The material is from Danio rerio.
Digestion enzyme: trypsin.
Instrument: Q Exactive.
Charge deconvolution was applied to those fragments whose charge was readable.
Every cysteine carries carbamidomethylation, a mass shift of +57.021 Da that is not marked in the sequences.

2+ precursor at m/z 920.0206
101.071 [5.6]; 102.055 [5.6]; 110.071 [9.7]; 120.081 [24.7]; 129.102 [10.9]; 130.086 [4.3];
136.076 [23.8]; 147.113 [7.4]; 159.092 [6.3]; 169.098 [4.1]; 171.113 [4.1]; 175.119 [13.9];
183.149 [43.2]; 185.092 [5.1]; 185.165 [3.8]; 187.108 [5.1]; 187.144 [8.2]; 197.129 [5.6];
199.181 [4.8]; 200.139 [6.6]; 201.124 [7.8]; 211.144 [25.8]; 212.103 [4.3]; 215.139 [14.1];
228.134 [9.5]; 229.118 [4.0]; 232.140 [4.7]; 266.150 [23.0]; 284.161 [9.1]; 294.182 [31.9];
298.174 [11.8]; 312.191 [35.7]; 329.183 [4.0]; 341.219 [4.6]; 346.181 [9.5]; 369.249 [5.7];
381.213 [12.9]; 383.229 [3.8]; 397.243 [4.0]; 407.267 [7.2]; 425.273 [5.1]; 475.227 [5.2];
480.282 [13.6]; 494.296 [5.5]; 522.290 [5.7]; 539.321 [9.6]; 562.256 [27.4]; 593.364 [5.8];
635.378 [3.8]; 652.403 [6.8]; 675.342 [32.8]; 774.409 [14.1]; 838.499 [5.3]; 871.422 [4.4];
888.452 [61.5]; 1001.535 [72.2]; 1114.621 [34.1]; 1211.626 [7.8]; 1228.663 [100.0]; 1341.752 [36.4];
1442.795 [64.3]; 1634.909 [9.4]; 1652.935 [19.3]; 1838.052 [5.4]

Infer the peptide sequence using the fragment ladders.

The precursor has m/z 920.0206 and charge 2+, which gives a neutral mass of 1838.027 Da.

y series, read from the C-terminus, starting from water plus a proton (19.018):
y1 175.119: +156.101 = R
y2 232.140: +57.021 = G
y3 346.181: +114.041 = N
y4 475.227: +129.046 = E
y5 562.256: +87.029 = S
y6 675.342: +113.086 = L/I
y7 774.409: +99.067 = V
y8 888.452: +114.043 = N
y9 1001.535: +113.083 = L/I
y10 1114.621: +113.086 = L/I
y11 1228.663: +114.042 = N
y12 1341.752: +113.089 = L/I
y13 1442.795: +101.043 = T
y15 1652.935: +210.140 = a gap consistent with L/I + P
From the last y ion up to MH+: 186.10 = a gap consistent with W, or S + V

With a proton (1.007) as the starting point, the b ladder from the N-terminus reads:
b2 187.108: +186.101 = a gap consistent with S + V
b3 284.161: +97.053 = P
b4 397.243: +113.082 = L/I
b? 838.499: +441.256 = a stretch of undetermined residues

Result: <gap 186.101>PLTLNLLNVLSENGR, incomplete where a mass is shown. Leu and Ile weigh the same, so both are written L.

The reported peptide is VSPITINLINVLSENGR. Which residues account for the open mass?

The gap of 186.101 is VS, calculated 186.100.
Whole peptide: calculated 1838.026 Da, measured 1838.027.

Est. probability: 99%
Interpreted peaks: 175.119 -> y1, 232.140 -> y2, 346.181 -> y3, 475.227 -> y4, 562.256 -> y5, 675.342 -> y6, 774.409 -> y7, 888.452 -> y8, 1001.535 -> y9, 1114.621 -> y10, 1228.663 -> y11, 1341.752 -> y12, 1442.795 -> y13, 1652.935 -> y15, 187.108 -> b2, 284.161 -> b3, 397.243 -> b4, 838.499 -> b8, 871.422 -> y8-NH3, 1211.626 -> y11-NH3, 1634.909 -> y15-H2O, 169.098 -> b2-H2O, 266.150 -> b3-H2O, 480.282 -> b5-H2O, 593.364 -> b6-H2O, 369.249 -> a4, 183.149 -> internal PI-CO, 185.092 -> internal SP, 187.144 -> internal IT-CO, 197.129 -> internal IT-H2O, 200.139 -> internal IN-CO, 201.124 -> internal LS, 211.144 -> internal PI, 215.139 -> internal IT, 228.134 -> internal IN, 294.182 -> internal PIT-H2O, 298.174 -> internal SPI, 312.191 -> internal PIT, 329.183 -> internal TIN, 341.219 -> internal INL, 425.273 -> internal PITI, 539.321 -> internal PITIN, 652.403 -> internal PITINL, 102.055 -> imm. E